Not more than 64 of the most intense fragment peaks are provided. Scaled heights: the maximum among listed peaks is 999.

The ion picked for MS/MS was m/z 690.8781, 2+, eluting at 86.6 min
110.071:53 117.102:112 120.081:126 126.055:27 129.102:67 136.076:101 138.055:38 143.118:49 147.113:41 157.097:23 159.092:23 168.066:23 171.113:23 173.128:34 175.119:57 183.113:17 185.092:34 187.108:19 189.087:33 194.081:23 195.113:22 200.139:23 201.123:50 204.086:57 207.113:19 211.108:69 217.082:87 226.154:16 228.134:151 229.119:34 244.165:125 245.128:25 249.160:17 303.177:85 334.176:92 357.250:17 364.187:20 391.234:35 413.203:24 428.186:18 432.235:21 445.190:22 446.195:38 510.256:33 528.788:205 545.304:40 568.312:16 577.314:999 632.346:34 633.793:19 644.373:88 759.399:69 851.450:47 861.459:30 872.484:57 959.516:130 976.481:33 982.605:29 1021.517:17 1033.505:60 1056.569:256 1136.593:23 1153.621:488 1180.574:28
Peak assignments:
m/z 175.119: y1
m/z 303.177: y2
m/z 545.304: y4
m/z 644.373: y5
m/z 759.399: y6
m/z 872.484: y7
m/z 959.516: y8
m/z 1056.569: y9
m/z 528.788: y9^2
m/z 1153.621: y10
m/z 577.314: y10^2
m/z 228.134: b2
m/z 1136.593: y10-NH3
m/z 568.312: y10-H2O^2
m/z 211.108: b2-NH3
m/z 200.139: a2
m/z 157.097: internal-PS-CO
m/z 173.128: internal-SL-CO
m/z 183.113: internal-SL-H2O
m/z 185.092: internal-PS
m/z 195.113: internal-PP
m/z 201.123: internal-SL
m/z 229.119: internal-LD
m/z 413.203: internal-PSLD
m/z 510.256: internal-PPSLD
Suggested sequence: VQPPSLDVLEQR (0.99)
Modifications: none; Elemental formula: C60H101N17O20; Precursor mass error: +0.6 ppm; Explained intensity: 65%; Bond coverage: 9 of 11; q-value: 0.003; Species: Bos taurus; Measured neutral mass: 1379.742 Da; Specificity: one end was not made by the enzyme; Stretches of unproven order: V1-Q2, L9-E10

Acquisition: The sample analysed here came from Bos taurus. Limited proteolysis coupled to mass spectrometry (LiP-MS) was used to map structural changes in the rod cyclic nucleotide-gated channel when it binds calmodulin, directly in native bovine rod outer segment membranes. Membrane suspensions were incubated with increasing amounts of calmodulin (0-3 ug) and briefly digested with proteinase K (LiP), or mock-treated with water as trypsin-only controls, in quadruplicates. Sample details: material: rod outer segment membranes. Digested with trypsin. Tandem mass spectra were obtained on Orbitrap Exploris 480 by means of HCD fragmentation.